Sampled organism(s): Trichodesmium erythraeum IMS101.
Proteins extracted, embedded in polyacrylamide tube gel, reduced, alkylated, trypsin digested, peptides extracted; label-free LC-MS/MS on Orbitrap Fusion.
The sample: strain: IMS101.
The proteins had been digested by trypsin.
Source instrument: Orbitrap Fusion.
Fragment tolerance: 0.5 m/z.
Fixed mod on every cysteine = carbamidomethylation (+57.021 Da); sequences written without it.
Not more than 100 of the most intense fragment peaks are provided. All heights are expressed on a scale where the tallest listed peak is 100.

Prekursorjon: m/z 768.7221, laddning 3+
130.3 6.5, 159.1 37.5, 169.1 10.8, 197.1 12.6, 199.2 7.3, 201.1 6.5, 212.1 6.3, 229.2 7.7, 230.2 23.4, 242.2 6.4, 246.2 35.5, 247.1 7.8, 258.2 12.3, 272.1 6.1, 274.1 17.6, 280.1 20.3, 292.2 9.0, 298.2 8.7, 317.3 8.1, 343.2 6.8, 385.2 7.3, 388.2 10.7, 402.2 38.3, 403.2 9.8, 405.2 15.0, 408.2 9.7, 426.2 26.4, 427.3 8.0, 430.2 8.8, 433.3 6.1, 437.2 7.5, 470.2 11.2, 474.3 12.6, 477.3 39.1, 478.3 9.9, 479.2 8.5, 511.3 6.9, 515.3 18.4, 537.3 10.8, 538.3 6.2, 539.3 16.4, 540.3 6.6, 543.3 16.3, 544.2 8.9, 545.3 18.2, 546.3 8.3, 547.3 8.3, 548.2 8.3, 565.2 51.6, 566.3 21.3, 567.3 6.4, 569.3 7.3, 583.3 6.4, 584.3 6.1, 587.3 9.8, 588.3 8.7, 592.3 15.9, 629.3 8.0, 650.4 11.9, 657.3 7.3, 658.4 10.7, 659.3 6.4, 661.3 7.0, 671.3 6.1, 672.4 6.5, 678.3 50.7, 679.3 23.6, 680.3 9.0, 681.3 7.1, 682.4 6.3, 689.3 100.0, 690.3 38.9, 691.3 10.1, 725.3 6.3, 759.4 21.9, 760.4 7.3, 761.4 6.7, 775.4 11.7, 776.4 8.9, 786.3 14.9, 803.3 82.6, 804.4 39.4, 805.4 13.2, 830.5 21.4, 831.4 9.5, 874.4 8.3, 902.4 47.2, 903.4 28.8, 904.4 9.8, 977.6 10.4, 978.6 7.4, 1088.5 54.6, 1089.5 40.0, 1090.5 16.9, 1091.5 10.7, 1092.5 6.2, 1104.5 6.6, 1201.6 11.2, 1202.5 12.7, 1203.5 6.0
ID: CIQYLPVTQIWVNPDCGLK (0.99)
Chemical formula: C104H162N26O29S2
Cleavages seen: 14 of 18
Protein's organism: Trichodesmium erythraeum
Neutral mass: 2303.144 Da
Peak identities: 689.3 (y6), 803.3 (y7), 1088.5 (y9), 565.2 (b4), 678.3 (b5), 902.4 (y8), 1089.5 (y9 isotope), 804.4 (y7 isotope), 477.3 (y4), 690.3 (y6 isotope), 402.2 (b3), 159.1 (imm(W)), 246.2 (a2), 903.4 (y8 isotope), 679.3 (b5 isotope), 566.3 (b4 isotope), 274.1 (b2), 543.3 (b9-H2O++), 592.3 (y5), 786.3 (y7-NH3), 650.4 (a5), 775.4 (b6), 1201.6 (y10), 478.3 (y4 isotope), 403.2 (b3 isotope), 874.4 (b7), 317.3 (y3), 385.2 (b3-NH3), 661.3 (b5-NH3), 672.4 (y6-NH3), 242.2 (y2-H2O), 671.3 (y6-H2O)